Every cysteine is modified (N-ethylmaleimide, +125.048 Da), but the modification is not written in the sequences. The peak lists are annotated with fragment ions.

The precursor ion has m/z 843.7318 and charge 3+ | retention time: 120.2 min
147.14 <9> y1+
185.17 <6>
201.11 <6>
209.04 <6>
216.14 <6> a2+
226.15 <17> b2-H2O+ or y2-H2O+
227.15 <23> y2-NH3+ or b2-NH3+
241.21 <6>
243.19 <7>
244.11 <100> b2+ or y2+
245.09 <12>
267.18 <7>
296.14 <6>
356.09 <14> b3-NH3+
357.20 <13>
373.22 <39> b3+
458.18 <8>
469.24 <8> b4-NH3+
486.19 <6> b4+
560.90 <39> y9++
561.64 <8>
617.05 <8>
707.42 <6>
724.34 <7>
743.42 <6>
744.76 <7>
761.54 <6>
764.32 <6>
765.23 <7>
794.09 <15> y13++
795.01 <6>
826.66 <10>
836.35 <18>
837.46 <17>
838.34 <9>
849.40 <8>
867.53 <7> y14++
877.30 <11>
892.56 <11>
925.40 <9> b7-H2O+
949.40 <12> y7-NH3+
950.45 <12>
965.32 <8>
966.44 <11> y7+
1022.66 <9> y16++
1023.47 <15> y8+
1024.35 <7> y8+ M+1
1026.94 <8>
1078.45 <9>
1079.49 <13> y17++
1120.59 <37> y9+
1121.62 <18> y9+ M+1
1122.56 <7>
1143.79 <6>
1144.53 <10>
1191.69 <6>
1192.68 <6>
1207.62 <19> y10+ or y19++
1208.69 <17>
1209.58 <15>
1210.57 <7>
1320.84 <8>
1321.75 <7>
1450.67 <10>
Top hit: DQELYFFHELSPGSCFFLPK
Confidence: secure
Elemental formula: C121H165N25O33S | Calculated monoisotopic mass: 2528.1722 Da | Intensity explained: 54% | Cleavages seen: 8 of 19 | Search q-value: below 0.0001 | Residues the ladder does not order: D1-E3, Y5-F6, H8-S11, S14-P19

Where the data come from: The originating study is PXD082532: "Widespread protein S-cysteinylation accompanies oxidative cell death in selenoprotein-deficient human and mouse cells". The study's record names Homo sapiens and Mus musculus. Sample details: extract: in-gel tryptic digest. Proteins were cut into peptides with trypsin. The measurements used Orbitrap Fusion Lumos as the mass spectrometer and HCD for fragmentation. Fragment masses are of low resolution, good to about 0.5 m/z.